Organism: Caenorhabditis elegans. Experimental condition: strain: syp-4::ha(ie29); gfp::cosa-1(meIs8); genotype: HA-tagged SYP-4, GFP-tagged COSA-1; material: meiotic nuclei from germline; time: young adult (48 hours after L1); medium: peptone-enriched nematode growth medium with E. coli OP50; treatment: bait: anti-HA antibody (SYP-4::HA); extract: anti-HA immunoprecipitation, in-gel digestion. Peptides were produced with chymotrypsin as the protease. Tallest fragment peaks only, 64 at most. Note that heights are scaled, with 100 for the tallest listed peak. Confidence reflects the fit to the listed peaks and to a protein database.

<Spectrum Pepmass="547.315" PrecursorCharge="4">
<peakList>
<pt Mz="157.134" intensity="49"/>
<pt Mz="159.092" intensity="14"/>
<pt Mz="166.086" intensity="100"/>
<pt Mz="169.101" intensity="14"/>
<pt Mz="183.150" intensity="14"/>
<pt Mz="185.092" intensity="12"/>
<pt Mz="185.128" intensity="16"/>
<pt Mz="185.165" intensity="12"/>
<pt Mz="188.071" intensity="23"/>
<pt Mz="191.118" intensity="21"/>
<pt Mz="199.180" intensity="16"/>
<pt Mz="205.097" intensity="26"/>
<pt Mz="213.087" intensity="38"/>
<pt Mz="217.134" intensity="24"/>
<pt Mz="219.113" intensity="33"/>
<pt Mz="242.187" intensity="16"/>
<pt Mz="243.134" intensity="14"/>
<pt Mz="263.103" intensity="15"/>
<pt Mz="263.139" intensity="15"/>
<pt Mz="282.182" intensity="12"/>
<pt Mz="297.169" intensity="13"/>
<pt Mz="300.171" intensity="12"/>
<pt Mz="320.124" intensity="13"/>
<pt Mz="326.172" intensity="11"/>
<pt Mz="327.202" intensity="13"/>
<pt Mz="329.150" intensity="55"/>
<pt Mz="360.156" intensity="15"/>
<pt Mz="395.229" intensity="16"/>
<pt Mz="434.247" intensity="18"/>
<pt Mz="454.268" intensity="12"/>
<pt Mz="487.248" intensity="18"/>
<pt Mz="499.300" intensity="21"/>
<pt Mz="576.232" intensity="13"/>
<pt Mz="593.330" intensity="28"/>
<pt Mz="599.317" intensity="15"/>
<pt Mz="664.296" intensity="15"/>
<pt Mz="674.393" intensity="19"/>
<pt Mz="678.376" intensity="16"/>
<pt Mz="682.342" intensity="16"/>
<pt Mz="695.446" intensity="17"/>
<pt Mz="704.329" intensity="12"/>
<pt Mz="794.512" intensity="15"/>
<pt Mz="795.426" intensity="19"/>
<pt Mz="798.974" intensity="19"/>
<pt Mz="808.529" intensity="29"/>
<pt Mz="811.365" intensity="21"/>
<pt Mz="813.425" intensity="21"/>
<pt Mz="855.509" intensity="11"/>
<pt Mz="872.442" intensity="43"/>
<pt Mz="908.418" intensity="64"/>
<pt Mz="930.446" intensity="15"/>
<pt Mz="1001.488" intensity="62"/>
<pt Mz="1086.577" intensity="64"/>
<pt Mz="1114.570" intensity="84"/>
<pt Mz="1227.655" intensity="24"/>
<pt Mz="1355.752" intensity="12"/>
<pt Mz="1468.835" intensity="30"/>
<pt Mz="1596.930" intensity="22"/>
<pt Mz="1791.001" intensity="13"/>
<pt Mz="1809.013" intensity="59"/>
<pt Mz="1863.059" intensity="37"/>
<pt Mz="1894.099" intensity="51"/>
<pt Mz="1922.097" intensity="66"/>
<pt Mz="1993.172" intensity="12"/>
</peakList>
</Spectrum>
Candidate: AIRKQC(+57.02)DEIIKLKPDLVF
ID confidence: 99%
Modifications: carbamidomethylation on C6 | Molecular formula: C99H168N26O27S | Calculated monoisotopic mass: 2185.2293 Da | Bond coverage: 11 of 17 | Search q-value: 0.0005 | Neutral mass: 2185.231 Da | Cleavage: one end was not made by the enzyme | Residues whose order the peaks leave open: A1-I2, R3-D7, P14-D15
Ions assigned: 157.134 a2; 166.086 y1; 185.128 b2; 326.172 int PDL; 454.268 int LKPD; 674.393 b17 3+; 678.376 b11 2+; 798.974 b13 2+; 872.442 b7; 1001.488 b8; 1086.577 a9; 1114.570 b9; 1227.655 b10; 1355.752 b11; 1468.835 b12; 1596.930 b13; 1791.001 b15-H2O; 1809.013 b15; 1894.099 a16; 1922.097 b16